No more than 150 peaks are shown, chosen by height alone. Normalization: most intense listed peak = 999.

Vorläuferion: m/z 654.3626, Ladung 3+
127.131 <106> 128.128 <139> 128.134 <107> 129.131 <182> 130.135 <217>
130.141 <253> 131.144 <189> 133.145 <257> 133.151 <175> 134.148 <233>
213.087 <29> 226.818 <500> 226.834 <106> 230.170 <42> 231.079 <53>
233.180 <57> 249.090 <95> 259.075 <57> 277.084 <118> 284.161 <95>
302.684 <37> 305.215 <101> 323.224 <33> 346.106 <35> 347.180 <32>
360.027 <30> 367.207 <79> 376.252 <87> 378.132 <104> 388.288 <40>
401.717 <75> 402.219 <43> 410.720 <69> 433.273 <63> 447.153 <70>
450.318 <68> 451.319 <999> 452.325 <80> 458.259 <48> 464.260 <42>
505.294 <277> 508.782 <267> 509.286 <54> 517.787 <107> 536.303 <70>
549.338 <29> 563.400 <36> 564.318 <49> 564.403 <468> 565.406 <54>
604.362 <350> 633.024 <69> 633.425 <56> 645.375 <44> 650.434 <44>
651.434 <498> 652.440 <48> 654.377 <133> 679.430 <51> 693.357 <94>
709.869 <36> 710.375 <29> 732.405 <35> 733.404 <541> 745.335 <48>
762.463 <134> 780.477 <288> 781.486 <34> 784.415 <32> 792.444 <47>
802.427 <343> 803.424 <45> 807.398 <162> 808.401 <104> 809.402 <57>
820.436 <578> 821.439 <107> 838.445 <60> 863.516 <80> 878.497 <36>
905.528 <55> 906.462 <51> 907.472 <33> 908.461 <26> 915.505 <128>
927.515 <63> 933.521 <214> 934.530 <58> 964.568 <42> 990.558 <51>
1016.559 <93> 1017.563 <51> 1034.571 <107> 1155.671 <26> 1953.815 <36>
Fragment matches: 451.319 -> y(1)+, 564.403 -> y(2)+, 651.434 -> y(3)+, 780.477 -> y(4)+, 927.515 -> y(5)+, 464.260 -> y(5)++, 376.252 -> b(1)+, 505.294 -> b(2)+, 604.362 -> b(3)+, 733.404 -> b(4)+, 820.436 -> b(5)+, 933.521 -> b(6)+, 1034.571 -> b(7)+, 633.425 -> y(3)-H2O+, 762.463 -> y(4)-H2O+, 863.516 -> y(5)-CH4SO+, 964.568 -> y(6)-CH4SO+, 784.415 -> y(11)-H2O++, 802.427 -> b(5)-H2O+, 915.505 -> b(6)-H2O+, 1016.559 -> b(7)-H2O+, 792.444 -> a(5)+, 905.528 -> a(6)+, 231.079 -> int TM(ox)-H2O, 249.090 -> int TM(ox), 259.075 -> int M(ox)E-H2O, 277.084 -> int M(ox)E, 378.132 -> int TM(ox)E, 305.215 -> whole tag, 127.131 -> tag reporter, 128.128 -> tag reporter, 128.134 -> tag reporter, 129.131 -> tag reporter, 130.135 -> tag reporter, 130.141 -> tag reporter, 131.144 -> tag reporter, 133.145 -> tag reporter, 133.151 -> tag reporter, 134.148 -> tag reporter, 452.325 -> y(1)+ iso1, 565.406 -> y(2)+ iso1, 652.440 -> y(3)+ iso1, 781.486 -> y(4)+ iso1, 803.424 -> b(5)-H2O+ iso1, 821.439 -> b(5)+ iso1, 934.530 -> b(6)+ iso1, 1017.563 -> b(7)-H2O+ iso1
Top candidate: (tmtpro)-AEVESLTM(ox)ESLK(tmtpro) - 99%
Modifications: a TMTpro tag on the N-terminus, oxidation on M8 and a TMTpro tag on K12; Elemental formula: C72[13C]14H147N15[15N]4O29S; Calculated mass: 1960.0684 Da; Intensity explained: 71%; Bonds covered: 11 of 11; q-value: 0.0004; From protein: Lipoate-protein ligase A (lplA, P60809); Residues: 216-227; Organism: Bdellovibrio bacteriovorus; Order not shown by the fragments: none

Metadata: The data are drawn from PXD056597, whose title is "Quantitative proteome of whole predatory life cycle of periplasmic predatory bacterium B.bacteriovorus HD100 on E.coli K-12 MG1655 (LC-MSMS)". Species of origin: Bdellovibrio bacteriovorus HD100. Recorded for this sample: strain: HD100 and K-12 MG1655; material: cell pellet; genotype: wild type; medium: Ca/HEPES buffer. The proteins were cleaved with trypsin. Analysis was carried out on Orbitrap Fusion Lumos.